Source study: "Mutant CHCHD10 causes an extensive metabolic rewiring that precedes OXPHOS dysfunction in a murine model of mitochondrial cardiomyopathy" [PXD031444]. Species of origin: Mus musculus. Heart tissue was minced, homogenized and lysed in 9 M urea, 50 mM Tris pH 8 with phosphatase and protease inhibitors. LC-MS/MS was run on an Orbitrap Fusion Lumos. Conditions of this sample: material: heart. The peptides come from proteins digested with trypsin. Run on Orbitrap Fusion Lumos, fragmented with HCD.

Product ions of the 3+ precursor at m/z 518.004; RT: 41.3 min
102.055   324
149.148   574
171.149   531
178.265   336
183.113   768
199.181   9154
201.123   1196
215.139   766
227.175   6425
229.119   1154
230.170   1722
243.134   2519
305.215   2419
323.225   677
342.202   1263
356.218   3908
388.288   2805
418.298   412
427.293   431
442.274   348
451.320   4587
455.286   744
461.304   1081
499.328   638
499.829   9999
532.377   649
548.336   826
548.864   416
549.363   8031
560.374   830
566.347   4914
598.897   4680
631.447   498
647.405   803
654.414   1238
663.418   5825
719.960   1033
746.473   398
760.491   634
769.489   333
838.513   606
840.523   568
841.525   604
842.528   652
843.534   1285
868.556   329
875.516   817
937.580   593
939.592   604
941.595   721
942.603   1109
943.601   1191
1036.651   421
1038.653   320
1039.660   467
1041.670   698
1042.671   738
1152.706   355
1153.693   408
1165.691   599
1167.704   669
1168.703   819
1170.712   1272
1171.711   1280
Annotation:
102.055  imm. E
199.181  a2
201.123  int EV-CO
215.139  int LE-CO
227.175  b2
229.119  int EV
243.134  int LE
305.215  intact tag
342.202  int LEV
356.218  b3
427.293  a4
451.320  y1
455.286  b4
499.829  y3++
532.377  int VK(+304.21)
548.336  y2-H2O
549.363  y4++
566.347  y2
598.897  y5++
631.447  int VVK(+304.21)
647.405  int VK(+304.21)D
654.414  y6-H2O++
663.418  y6++
719.960  y7++
746.473  int VVK(+304.21)D
760.491  int EVVK(+304.21)
Interpretation: ILEVVK(+304.21)DK(+304.21) [99%]
Modifications: a TMTpro tag on K6 and a TMTpro tag on K8 | Molecular formula: C59[13C]14H128N12[15N]4O19 | Theoretical neutral mass: 1550.9893 Da | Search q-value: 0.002 | Protein: Cytochrome c oxidase subunit 5A, mitochondrial (Cox5a, P12787) | Protein's organism: Mus musculus | Neutral mass: 1550.990 Da | Order not shown by the fragments: none